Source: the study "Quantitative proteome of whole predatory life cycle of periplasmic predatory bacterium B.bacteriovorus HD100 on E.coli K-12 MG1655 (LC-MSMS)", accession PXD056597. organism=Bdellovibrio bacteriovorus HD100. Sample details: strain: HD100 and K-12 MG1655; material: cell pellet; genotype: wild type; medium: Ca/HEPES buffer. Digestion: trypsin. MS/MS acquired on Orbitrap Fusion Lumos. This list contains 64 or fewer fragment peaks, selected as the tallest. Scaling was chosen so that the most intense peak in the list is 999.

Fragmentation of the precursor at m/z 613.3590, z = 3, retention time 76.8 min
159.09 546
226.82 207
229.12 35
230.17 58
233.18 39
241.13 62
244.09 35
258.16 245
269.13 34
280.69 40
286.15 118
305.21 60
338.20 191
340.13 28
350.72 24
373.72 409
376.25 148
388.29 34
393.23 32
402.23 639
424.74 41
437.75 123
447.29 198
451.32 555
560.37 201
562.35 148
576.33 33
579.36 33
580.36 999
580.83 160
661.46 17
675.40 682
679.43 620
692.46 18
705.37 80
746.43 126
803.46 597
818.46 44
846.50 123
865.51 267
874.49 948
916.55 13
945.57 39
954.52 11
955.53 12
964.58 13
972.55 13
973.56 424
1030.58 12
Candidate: (+304.21)-AALDAGAVWVEK(+304.21) - 99%
Formula: C72[13C]14H138N16[15N]4O23
Monoisotopic mass: 1837.0595 Da
Precursor error: -2.3 ppm
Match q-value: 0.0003
Source protein: Acyl-coenzyme A dehydrogenase (Bd2174, Q6ML47)
Protein positions: 101-112
Taxon: Bdellovibrio bacteriovorus
Annotation:
- 580.36: y2+
- 874.49: b7+
- 675.40: b4+
- 679.43: y3+
- 803.46: b6+
- 451.32: y1+
- 159.09: Imm-W
- 973.56: b8+
- 865.51: y4+
- 258.16: internal VW-CO
- 560.37: b3+
- 447.29: b2+
- 562.35: y2-H2O+
- 376.25: b1+
- 746.43: b5+
- 846.50: a7+
- 286.15: internal VW
- 305.21: whole tag
- 424.74: y4-NH3++
- 945.57: a8+
- 229.12: internal LD
- 244.09: internal DAG
- 964.58: y5+